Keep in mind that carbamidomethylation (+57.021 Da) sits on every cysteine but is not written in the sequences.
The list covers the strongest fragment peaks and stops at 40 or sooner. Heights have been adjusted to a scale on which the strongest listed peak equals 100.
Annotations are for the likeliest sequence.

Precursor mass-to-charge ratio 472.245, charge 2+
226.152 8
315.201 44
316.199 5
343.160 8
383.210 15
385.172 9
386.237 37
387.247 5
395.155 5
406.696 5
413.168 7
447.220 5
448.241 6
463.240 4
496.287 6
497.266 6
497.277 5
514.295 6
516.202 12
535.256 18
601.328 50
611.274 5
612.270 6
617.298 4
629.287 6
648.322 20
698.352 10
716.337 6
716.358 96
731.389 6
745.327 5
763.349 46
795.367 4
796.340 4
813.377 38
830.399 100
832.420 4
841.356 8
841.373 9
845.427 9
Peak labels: int(PK) at 226.152 | y3 at 315.201 | b3 at 343.160 | y4 at 386.237 | y8-H2O^2+ at 406.696 | b4-NH3 at 413.168 | p-H2O^2+ at 463.240 | y5-NH3 at 497.277 | y5 at 514.295 | y6 at 601.328 | b6-H2O at 611.274 | b6 at 629.287 | y7-H2O at 698.352 | y7 at 716.358 | y8-NH3 at 813.377 | y8 at 830.399
Peptide matches:
1) LNDSQAPKA 0.99
Formula: C39H66N12O15; Calculated mass: 942.4771 Da; Share of listed intensity explained: 66%; Backbone bonds with an ion: 6 of 8; From protein: Immunoglobulin G-binding protein A (spa, P38507); Taxon: Staphylococcus aureus; Neutral mass: 942.475 Da; Residues whose order the peaks leave open: P7-A9

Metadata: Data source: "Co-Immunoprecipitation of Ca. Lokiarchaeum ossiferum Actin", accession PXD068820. Source species: Candidatus Lokiarchaeum ossiferum. Experimental condition: material: formaldehyde-crosslinked cell lysate; treatment: anti-Lokiactin antibody pull-down; extract: immunoprecipitation, on-bead digest. The proteins underwent trypsin digestion. Mass spectrometer: timsTOF HT.